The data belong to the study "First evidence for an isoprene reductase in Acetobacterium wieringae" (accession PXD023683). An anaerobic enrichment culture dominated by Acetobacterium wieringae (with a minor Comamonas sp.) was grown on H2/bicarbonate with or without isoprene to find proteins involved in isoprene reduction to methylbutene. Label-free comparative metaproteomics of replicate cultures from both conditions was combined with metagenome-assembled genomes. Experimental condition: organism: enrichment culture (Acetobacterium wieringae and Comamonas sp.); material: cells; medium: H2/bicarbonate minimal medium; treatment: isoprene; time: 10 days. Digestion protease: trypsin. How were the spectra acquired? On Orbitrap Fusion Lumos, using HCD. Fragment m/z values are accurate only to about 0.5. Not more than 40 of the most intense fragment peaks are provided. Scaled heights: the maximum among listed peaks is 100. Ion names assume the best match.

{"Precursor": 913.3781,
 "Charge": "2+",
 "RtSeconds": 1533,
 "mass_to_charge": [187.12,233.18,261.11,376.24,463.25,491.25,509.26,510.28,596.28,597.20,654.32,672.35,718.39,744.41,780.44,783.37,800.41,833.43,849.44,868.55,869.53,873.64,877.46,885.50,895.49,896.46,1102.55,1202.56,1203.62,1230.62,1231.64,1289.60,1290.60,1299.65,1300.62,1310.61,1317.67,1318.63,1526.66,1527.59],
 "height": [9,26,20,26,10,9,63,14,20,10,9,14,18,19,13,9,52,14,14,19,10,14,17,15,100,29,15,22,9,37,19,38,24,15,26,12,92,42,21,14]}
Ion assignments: 509.26 is y4 | 596.28 is y5 | 1310.61 is y11 | 1526.66 is y13 | 187.12 is b2 | 718.39 is b7 | 1102.55 is b10 | 1230.62 is b11 | 1317.67 is b12 | 491.25 is y4-18 | 1299.65 is b12-18 | 1300.62 is b12-17 | 1202.56 is a11 | 1289.60 is a12 | 510.28 is y4 13C | 597.20 is y5 13C | 1231.64 is b11 13C | 1318.63 is b12 13C | 1527.59 is y13 13C
Interpretation: DAISESDRNNQSPYDD (prob. 0.90)
PTMs: none
Chemical formula: C72H108N22O34
Monoisotopic mass: 1824.7398 Da
Mass error: +1.0 ppm
Bonds covered: 7 of 15
Measured neutral mass: 1824.742 Da
Termini: one end was not made by the enzyme
Residues whose order the peaks leave open: D1-A2, S4-E5, S6-D7, R8-N10, P13-D16